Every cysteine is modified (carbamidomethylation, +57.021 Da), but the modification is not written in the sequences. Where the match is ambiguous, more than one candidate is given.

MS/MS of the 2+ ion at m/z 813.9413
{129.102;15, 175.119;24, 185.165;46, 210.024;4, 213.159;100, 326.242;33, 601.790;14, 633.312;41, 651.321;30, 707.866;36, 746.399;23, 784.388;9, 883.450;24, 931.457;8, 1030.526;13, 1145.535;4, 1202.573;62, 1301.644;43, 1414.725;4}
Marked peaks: y1 = 175.119 | y5 = 633.312 | y6 = 746.399 | y7 = 883.450 | y8 = 1030.526 | y10 = 1202.573 | y10^2 = 601.790 | y11 = 1301.644 | y11^2 = 651.321 | y12 = 1414.725 | y12^2 = 707.866 | b2 = 213.159 | b3 = 326.242 | a2 = 185.165
Assignment: VLIVGDFHIAQCVR
ID confidence: 0.99
Also possible: none found
PTMs: only the fixed ones | Chemical formula: C73H119N21O19S | Mass error: -1.9 ppm | Intensity explained: 93% | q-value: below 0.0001 | Source protein: Glycosyl transferase (PP_1786, Q88LZ0) | Position in protein: 384-397 | Protein's organism: Pseudomonas putida | Residues the ladder does not order: V1-L2, G5-D6, A10-V13

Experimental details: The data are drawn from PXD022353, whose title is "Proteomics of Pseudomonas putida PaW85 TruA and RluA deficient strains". The specimen is from Pseudomonas putida KT2440. Sample details: strain: PaW85 (KT2440 isogenic); material: whole cells; genotype: wild type; medium: M9 glucose + casamino acids; time: mid-log phase. Proteins were cut into peptides with trypsin. Which instrument? LTQ Orbitrap XL.